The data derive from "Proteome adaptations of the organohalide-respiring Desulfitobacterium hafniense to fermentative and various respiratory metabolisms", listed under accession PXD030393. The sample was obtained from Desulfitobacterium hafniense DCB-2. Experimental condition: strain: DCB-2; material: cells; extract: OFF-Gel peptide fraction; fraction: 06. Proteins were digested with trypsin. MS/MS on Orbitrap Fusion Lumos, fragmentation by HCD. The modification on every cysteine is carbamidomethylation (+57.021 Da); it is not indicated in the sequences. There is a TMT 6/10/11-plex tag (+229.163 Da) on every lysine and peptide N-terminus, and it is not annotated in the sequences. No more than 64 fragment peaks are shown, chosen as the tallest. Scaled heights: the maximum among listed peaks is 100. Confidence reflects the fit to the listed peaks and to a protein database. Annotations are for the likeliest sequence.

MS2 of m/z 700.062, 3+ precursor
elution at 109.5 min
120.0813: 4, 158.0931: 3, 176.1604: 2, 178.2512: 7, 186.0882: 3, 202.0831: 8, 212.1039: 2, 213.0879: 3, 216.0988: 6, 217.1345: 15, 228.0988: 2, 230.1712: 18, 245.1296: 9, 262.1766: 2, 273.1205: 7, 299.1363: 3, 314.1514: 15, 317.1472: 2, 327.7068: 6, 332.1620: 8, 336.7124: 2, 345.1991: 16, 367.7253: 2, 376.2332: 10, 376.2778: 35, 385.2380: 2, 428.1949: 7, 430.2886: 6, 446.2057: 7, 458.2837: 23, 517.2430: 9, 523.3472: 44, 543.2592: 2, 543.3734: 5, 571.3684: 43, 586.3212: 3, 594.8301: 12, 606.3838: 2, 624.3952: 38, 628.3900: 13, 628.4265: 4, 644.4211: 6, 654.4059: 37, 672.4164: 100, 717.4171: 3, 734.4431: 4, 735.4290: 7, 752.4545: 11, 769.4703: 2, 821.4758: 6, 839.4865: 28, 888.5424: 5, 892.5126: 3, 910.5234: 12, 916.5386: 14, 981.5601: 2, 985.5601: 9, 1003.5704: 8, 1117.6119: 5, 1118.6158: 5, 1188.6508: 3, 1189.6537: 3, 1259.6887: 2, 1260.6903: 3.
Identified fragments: 376.2778 y1+ +K; 523.3472 y2+ +F; 262.1766 y2++; 624.3952 y3+ +T; 752.4545 y4+ +Q; 839.4865 y5+ +S; 910.5234 y6+ +A; 981.5601 y7+ +A; 345.1991 b1+ +D; 458.2837 b2+ +L; 571.3684 b3+ +L; 672.4164 b4+ +T; 769.4703 b5+ +P; 916.5386 b6+ +F; 1003.5704 b7+ +S; 1117.6119 b8+ +N; 1188.6508 b9+ +A; 1259.6887 b10+ +A; 606.3838 y3-H2O+; 734.4431 y4-H2O+; 735.4290 y4-NH3+; 367.7253 y4-H2O++; 821.4758 y5-H2O+; 892.5126 y6-H2O+; 654.4059 b4-H2O+; 985.5601 b7-H2O+; 430.2886 a2+; 543.3734 a3+; 644.4211 a4+; 888.5424 a6+; 158.0931 int NA-CO; 186.0882 int NA; 202.0831 int SN; 216.0988 int SQ; 217.1345 int PF-CO; 245.1296 int PF; 273.1205 int SNA; 299.1363 int SQT-H2O; 314.1514 int PFS-H2O; 317.1472 int SQT; 332.1620 int PFS; 446.2057 int PFSN; 517.2430 int PFSNA; 120.0813 imm(F); 230.1712 tag ion; 1118.6158 b8+ iso1; 1189.6537 b9+ iso1; 1260.6903 b10+ iso1
Sequence: DLLTPFSNAASQTFK - 99%
Intensity explained: 89%; Measured neutral mass: 2097.164 Da